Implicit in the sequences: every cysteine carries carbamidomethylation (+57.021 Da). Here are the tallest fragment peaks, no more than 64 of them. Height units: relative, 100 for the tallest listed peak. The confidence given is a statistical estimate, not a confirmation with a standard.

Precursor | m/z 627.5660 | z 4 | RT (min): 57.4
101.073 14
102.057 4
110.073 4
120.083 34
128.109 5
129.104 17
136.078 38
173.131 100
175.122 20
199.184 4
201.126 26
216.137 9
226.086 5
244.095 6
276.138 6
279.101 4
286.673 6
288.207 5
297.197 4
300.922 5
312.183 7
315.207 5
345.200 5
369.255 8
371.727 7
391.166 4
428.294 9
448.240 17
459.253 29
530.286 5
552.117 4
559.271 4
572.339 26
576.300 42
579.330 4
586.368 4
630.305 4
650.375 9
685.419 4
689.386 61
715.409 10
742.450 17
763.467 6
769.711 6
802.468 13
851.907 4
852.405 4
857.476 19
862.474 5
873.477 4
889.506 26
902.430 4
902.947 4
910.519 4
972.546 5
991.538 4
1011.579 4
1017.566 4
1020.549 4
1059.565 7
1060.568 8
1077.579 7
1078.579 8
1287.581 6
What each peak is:
m/z 175.122: y1 +R
m/z 312.183: y2 +H
m/z 459.253: y3 +F
m/z 572.339: y4 +I
m/z 286.673: y4^2+
m/z 685.419: y5 +L
m/z 742.450: y6 +G
m/z 371.727: y6^2+
m/z 857.476: y7 +D
m/z 1020.549: y8 +Y
m/z 851.907: y14^2+
m/z 769.711: y19^3+
m/z 201.126: b2 +TV
m/z 173.131: a2
m/z 226.086: internal-EN-18
m/z 244.095: internal-EN
m/z 279.101: internal-YD
m/z 391.166: internal-ENF
m/z 102.057: immonium E
m/z 110.073: immonium H
m/z 120.083: immonium F
m/z 136.078: immonium Y
m/z 852.405: y14^2+ M+1
Plausible peptides:
#1 TVENFLTHVEN[Ammonia-loss]GYYDGLIFHR (about even)
#2 TVEN[Ammonia-loss]FLTHVENGYYDGLIFHR (less likely)
Observed mass: 2506.235 Da

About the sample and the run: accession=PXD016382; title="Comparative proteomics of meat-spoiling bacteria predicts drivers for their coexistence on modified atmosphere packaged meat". Protease used: trypsin. The measurements used Q Exactive HF-X as the mass spectrometer and HCD for fragmentation.